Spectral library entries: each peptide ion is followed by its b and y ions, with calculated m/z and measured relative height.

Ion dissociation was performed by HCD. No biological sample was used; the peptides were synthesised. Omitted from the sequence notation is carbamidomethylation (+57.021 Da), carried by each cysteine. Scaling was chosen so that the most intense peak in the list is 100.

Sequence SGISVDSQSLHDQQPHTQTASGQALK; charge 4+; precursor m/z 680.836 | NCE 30
• 145.061 — 9 [b2]
• 147.113 — 12 [y1]
• 230.150 — 2 [y4^2]
• 258.145 — 19 [b3]
• 260.197 — 6 [y2]
• 331.234 — 3 [y3]
• 345.177 — 9 [b4]
• 571.302 — 3 [y11^2]
• 582.955 — 2 [y16^3]
• 603.346 — 2 [y6]
• 619.828 — 11 [y12^2]
• 646.304 — 2 [b7]
• 649.661 — 3 [y18^3]
• 674.383 — 4 [y7]
• 721.358 — 20 [y20^3]
• 747.887 — 5 [y14^2]
• 754.684 — 3 [b22^3]
• 759.700 — 41 [y21^3]
• 775.431 — 4 [y8]
• 790.371 — 2 [b15^2]
• 792.723 — 30 [y22^3]
• 805.400 — 9 [y15^2]
• 821.733 — 100 [y23^3]
• 859.428 — 4 [y24^3]
• 873.930 — 19 [y16^2]
• 878.435 — 3 [y25^3]
• 903.489 — 4 [y9]
• 930.472 — 5 [y17^2]
• 973.988 — 11 [y18^2]
• 974.479 — 9 [b10]
• 1004.537 — 8 [y10]
• 1081.533 — 3 [y20^2]
• 1103.012 — 5 [b21^2]
• 1139.046 — 5 [y21^2]
• 1238.649 — 5 [y12]

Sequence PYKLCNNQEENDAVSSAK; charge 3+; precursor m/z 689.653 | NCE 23
• 147.113 — 11 [y1]
• 218.150 — 10 [y2]
• 261.123 — 25 [b2]
• 305.182 — 14 [y3]
• 388.692 — 2 [b6^2]
• 389.218 — 18 [b3]
• 392.214 — 57 [y4]
• 396.198 — 3 [y8^2]
• 445.713 — 20 [b7^2]
• 460.720 — 4 [y9^2]
• 491.282 — 24 [y5]
• 502.302 — 14 [b4]
• 509.742 — 37 [b8^2]
• 525.241 — 7 [y10^2]
• 562.320 — 33 [y6]
• 574.264 — 61 [b9^2]
• 589.270 — 15 [y11^2]
• 638.785 — 48 [b10^2]
• 646.292 — 11 [y12^2]
• 662.333 — 12 [b5]
• 677.346 — 42 [y7]
• 695.806 — 14 [b11^2]
• 703.313 — 12 [y13^2]
• 753.320 — 41 [b12^2]
• 776.376 — 11 [b6]
• 783.328 — 15 [y14^2]
• 788.838 — 10 [b13^2]
• 791.389 — 75 [y8]
• 838.373 — 11 [b14^2]
• 839.870 — 14 [y15^2]
• 890.419 — 12 [b7]
• 903.918 — 48 [y16^2]
• 920.432 — 100 [y9]
• 985.450 — 29 [y17^2]
• 1018.477 — 9 [b8]
• 1049.475 — 67 [y10]
• 1147.520 — 5 [b9]
• 1177.533 — 7 [y11]

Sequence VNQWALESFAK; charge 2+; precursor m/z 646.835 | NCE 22
• 147.113 — 5 [y1]
• 214.119 — 34 [b2]
• 218.150 — 6 [y2]
• 342.177 — 47 [b3]
• 365.218 — 5 [y3]
• 452.250 — 21 [y4]
• 528.257 — 21 [b4]
• 540.280 — 62 [y9^2]
• 581.293 — 35 [y5]
• 597.301 — 38 [y10^2]
• 599.294 — 15 [b5]
• 694.377 — 47 [y6]
• 712.378 — 7 [b6]
• 765.414 — 98 [y7]
• 841.420 — 5 [b7]
• 951.493 — 100 [y8]
• 1079.552 — 54 [y9]
• 1193.595 — 5 [y10]

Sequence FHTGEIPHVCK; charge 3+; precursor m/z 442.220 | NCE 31
• 147.113 — 11 [y1]
• 272.139 — 11 [y4^2]
• 285.135 — 90 [b2]
• 286.627 — 1 [b5^2]
• 307.143 — 31 [y2]
• 320.665 — 53 [y5^2]
• 377.207 — 6 [y6^2]
• 386.182 — 8 [b3]
• 406.212 — 32 [y3]
• 443.204 — 2 [b4]
• 460.225 — 1 [b8^2]
• 470.239 — 7 [y8^2]
• 520.763 — 16 [y9^2]
• 543.271 — 32 [y4]
• 572.246 — 26 [b5]
• 589.293 — 6 [y10^2]
• 589.774 — 5 [b10^2]
• 640.324 — 100 [y5]
• 685.330 — 11 [b6]
• 753.408 — 7 [y6]
• 782.383 — 1 [b7]
• 882.450 — 4 [y7]
• 939.472 — 6 [y8]

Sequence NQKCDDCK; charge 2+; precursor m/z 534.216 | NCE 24
• 147.113 — 6 [y1]
• 243.109 — 34 [b2]
• 307.143 — 100 [y2]
• 371.204 — 3 [b3]
• 413.165 — 10 [y6^2]
• 422.170 — 16 [y3]
• 477.194 — 10 [y7^2]
• 537.197 — 4 [y4]
• 646.261 — 6 [b5]
• 697.228 — 37 [y5]
• 761.288 — 70 [b6]
• 825.323 — 58 [y6]
• 921.319 — 6 [b7]

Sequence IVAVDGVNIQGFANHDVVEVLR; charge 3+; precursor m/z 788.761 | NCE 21
• 175.119 — 1 [y1]
• 213.160 — 46 [b2]
• 284.197 — 29 [b3]
• 383.265 — 11 [b4]
• 498.292 — 9 [b5]
• 555.314 — 3 [b6]
• 576.312 — 6 [y10^2]
• 654.382 — 4 [b7]
• 678.357 — 6 [y12^2]
• 742.386 — 8 [y13^2]
• 768.402 — 5 [b15^2]
• 798.928 — 5 [y14^2]
• 855.950 — 25 [y15^2]
• 881.509 — 2 [b9]
• 905.484 — 8 [y16^2]
• 933.995 — 30 [y17^2]
• 991.508 — 77 [y18^2]
• 1041.042 — 35 [y19^2]
• 1076.561 — 100 [y20^2]
• 1080.580 — 2 [y9]
• 1126.095 — 6 [y21^2]

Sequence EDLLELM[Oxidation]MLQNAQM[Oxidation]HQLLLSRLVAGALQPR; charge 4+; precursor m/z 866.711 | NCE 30
• 175.119 — 30 [y1]
• 245.077 — 92 [b2]
• 272.172 — 20 [y2]
• 358.161 — 100 [b3]
• 471.245 — 36 [b4]
• 584.352 — 13 [y5]
• 600.288 — 23 [b5]
• 641.373 — 14 [y6]
• 697.436 — 13 [y13^2]
• 712.410 — 14 [y7]
• 713.372 — 22 [b6]
• 744.751 — 14 [y20^3]
• 753.978 — 12 [y14^2]
• 787.438 — 14 [y21^3]
• 811.478 — 11 [y8]
• 818.007 — 15 [y15^2]
• 825.132 — 27 [y22^3]
• 917.824 — 18 [y24^3]
• 955.519 — 31 [y25^3]
• 998.533 — 20 [y26^3]
• 1024.083 — 24 [y18^2]
• 1116.623 — 21 [y20^2]

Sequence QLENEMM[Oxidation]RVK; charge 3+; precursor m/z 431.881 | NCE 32
• 147.113 — 100 [y1]
• 242.150 — 7 [b2]
• 246.181 — 8 [y2]
• 275.163 — 5 [y4^2]
• 340.683 — 34 [y5^2]
• 402.282 — 29 [y3]
• 462.225 — 61 [y7^2]
• 485.235 — 5 [b4]
• 526.747 — 50 [y8^2]
• 549.318 — 57 [y4]
• 680.358 — 56 [y5]
• 809.401 — 15 [y6]
• 1052.486 — 4 [y8]